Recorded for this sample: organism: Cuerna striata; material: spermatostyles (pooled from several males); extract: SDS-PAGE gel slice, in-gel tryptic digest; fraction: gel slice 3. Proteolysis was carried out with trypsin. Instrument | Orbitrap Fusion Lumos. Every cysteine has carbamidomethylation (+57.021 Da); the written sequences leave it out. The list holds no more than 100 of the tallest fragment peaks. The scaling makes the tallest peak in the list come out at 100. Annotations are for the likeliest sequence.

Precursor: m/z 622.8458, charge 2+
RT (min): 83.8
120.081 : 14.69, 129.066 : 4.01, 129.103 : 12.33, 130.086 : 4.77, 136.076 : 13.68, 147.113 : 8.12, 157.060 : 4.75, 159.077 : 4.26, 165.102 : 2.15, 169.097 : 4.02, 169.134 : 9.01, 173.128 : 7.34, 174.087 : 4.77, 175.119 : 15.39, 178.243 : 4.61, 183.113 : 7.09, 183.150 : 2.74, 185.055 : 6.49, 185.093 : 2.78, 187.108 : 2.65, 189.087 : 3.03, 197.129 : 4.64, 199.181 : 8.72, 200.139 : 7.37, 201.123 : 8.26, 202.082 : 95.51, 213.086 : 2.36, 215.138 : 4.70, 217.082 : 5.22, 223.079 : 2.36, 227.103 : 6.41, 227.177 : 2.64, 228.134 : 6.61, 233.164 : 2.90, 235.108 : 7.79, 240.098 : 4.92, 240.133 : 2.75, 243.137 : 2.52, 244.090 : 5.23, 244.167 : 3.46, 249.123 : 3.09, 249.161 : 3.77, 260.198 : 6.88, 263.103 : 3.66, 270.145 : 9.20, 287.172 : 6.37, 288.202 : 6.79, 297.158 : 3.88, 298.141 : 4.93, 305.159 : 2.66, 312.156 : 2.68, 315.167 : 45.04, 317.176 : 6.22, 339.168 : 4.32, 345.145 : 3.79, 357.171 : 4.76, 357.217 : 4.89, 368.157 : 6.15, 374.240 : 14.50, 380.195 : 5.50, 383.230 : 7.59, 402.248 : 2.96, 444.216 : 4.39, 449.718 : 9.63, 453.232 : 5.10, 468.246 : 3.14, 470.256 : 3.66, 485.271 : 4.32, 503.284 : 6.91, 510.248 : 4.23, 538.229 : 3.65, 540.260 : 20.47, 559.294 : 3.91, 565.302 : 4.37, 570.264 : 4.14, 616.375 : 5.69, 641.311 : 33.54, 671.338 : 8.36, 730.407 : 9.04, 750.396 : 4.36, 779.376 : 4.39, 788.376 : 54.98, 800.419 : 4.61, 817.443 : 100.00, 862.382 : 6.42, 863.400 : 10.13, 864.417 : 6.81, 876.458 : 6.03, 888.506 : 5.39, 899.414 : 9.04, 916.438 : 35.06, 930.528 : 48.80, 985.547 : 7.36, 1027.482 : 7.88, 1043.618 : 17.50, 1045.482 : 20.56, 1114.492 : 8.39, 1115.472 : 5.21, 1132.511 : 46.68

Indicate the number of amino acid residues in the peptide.
Number of residues: 11.

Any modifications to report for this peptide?
No modification to report.

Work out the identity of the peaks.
{"147.11": "y1 +K", "260.20": "y2 +L", "374.24": "y3 +N", "503.28": "y4 +E", "730.41": "y6 +NL", "817.44": "y7 +S", "930.53": "y8 +I", "1043.62": "y9 +L", "202.08": "b2 +SN", "315.17": "b3 +L", "129.10": "y1-H2O", "130.09": "y1-NH3", "357.22": "y3-NH3", "485.27": "y4-H2O", "800.42": "y7-NH3", "185.06": "b2-NH3", "297.16": "b3-H2O", "298.14": "b3-NH3", "174.09": "a2", "287.17": "a3"}

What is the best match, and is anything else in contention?
SNLISNLENLK
Reliability: 99%

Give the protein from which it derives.
Uncharacterized protein (g.27100, A0A1B6GAV1, Cuerna arida), residues 392 to 402; number of other genes with the same peptide: 1.

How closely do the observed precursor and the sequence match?
The mass error is -0.1 ppm, as the calculated m/z is 622.8459.